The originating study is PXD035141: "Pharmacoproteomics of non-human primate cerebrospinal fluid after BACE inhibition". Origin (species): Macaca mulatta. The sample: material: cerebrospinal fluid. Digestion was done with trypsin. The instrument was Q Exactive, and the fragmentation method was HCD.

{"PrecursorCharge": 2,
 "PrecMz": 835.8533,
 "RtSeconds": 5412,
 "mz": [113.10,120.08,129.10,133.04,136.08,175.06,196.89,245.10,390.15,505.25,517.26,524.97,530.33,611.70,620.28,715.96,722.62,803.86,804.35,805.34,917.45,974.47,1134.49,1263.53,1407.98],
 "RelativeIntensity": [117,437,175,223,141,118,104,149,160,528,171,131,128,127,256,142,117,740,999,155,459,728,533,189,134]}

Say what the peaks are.
Imm-C(cam) at 133.04, Imm-Y at 136.08, b2 at 245.10, b3-H2O at 390.15, y4 at 505.25, y5 at 620.28, y8 at 917.45, y9 at 974.47, y10 at 1134.49, y11 at 1263.53

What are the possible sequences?
1. M(ox)PYEC(cam)GPSLDVC(cam)AR, probability 0.99

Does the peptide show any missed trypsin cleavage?
It has none.

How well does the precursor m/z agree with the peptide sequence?
Calculated m/z 835.8522 implies an error of +1.3 ppm.